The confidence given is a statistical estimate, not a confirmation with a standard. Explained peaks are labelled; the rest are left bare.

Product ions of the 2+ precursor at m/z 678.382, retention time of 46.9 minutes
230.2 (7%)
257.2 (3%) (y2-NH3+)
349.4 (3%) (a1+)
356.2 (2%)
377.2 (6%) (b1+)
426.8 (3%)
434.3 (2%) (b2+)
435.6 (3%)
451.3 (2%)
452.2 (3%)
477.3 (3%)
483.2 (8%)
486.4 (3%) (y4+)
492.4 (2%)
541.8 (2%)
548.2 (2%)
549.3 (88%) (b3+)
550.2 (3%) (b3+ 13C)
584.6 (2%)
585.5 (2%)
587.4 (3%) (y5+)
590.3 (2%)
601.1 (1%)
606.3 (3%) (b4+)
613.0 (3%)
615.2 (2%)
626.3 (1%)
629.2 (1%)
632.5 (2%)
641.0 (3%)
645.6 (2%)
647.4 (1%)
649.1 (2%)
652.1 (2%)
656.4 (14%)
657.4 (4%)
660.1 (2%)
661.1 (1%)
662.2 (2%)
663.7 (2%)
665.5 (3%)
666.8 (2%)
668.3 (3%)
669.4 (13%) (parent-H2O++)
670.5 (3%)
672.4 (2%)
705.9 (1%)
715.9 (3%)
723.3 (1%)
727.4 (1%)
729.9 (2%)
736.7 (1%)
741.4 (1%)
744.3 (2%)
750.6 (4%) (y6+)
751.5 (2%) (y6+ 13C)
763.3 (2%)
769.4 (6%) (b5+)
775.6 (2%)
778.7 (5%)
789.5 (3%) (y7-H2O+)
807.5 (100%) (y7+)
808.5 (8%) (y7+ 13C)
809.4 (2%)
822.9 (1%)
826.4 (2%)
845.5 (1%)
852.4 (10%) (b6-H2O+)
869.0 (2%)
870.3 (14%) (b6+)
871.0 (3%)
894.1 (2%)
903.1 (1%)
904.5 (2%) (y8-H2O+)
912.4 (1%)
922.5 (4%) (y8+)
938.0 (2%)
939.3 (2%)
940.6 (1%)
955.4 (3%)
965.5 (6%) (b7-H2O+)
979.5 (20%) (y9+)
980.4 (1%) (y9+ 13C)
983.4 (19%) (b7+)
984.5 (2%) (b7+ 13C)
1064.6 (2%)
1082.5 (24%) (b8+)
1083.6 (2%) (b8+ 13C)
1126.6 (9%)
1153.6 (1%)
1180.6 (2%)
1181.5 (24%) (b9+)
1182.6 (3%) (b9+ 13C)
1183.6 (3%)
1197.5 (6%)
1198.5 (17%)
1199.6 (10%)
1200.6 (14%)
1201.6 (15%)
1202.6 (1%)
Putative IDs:
#1 (tmt)-FGDGYTIVVR, 99%
Modifications: a TMT 6/10/11-plex tag on the N-terminus
Elemental formula: C60[13C]4H99N14[15N]O17
Monoisotopic mass: 1354.7448 Da
Share of listed intensity explained: 63%
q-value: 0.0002
Measured neutral mass: 1354.749 Da
Stretches of unproven order: none

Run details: organism=Mus musculus. Tissue homogenized with TCEP and iodoacetamide or NEM alkylation, LysC/trypsin digestion, C18 SPE; nanoLC C18 180 min gradient, data-dependent MS/MS on Orbitrap (Fusion/Velos), some experiments with TMT SPS-MS3 quantitation. Protein cleavage by trypsin. Instrument: LTQ Orbitrap Velos; fragmentation: CID. Fragment m/z values are accurate only to about 0.5.